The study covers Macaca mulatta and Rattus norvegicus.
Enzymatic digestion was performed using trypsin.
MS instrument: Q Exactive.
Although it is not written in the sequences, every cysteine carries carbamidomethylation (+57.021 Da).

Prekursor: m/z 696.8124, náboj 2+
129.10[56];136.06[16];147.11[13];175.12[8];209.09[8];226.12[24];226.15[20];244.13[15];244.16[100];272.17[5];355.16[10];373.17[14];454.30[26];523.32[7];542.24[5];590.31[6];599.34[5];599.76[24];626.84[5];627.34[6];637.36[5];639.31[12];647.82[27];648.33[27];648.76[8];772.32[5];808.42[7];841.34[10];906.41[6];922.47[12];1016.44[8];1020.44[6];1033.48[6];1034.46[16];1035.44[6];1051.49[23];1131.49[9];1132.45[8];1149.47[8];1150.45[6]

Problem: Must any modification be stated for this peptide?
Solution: Yes. Mods: phosphorylation on S8.

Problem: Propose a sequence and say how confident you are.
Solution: DKENGNNS[+79.9663]PLPK 99%

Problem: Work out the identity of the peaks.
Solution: 147.11 is y1, 244.16 is y2, 454.30 is y4, 906.41 is y8, 244.13 is b2, 373.17 is b3, 772.32 is b7, 1149.47 is b10, 129.10 is y1-H2O, 226.15 is y2-H2O, 523.32 is y5-H3PO4, 637.36 is y6-H3PO4, 808.42 is y8-H3PO4, 922.47 is y9-H3PO4, 1131.49 is y10-H2O, 590.31 is y11-H3PO4++, 226.12 is b2-H2O, 355.16 is b3-H2O, 841.34 is b8-H3PO4, 647.82 is prec-H3PO4++, 648.33 is prec-H3PO4++ isotope

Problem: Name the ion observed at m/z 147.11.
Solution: At m/z 147.11: y1, corresponding to the last residue (K), charge 1+.